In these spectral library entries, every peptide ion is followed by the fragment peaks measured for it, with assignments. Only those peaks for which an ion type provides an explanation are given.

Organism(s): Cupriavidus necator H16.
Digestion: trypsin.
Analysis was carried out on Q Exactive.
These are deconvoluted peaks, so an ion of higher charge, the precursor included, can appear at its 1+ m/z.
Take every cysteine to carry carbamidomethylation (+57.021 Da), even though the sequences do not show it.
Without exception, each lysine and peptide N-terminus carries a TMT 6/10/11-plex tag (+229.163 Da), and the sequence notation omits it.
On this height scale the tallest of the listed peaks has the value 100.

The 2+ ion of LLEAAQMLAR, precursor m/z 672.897
101.072 ... 6% "imm. Q", 102.056 ... 3% "imm. E", 104.054 ... 8% "imm. M", 112.088 ... 4% "imm. R-NH3", 158.093 ... 7% "y1-NH3", 175.120 ... 29% "y1", 229.131 ... 6% "y2-NH3", 230.171 ... 44% "tag ion", 246.157 ... 3% "y2", 271.141 ... 3% "int. AAQ"
315.261 ... 11% "a1", 342.215 ... 2% "y3-NH3", 343.256 ... 18% "b1", 359.241 ... 2% "y3", 456.340 ... 6% "b2", 490.283 ... 2% "y4", 557.389 ... 2% "a3", 585.383 ... 11% "b3", 656.420 ... 14% "b4", 689.379 ... 3% "y6"
727.457 ... 15% "b5", 760.415 ... 12% "y7", 827.521 ... 3% "a6", 855.516 ... 20% "b6", 889.457 ... 8% "y8", 986.556 ... 8% "b7", 1002.541 ... 17% "y9", 1099.641 ... 3% "b8", 1344.790 ... 100% "parent"
Certainty: confident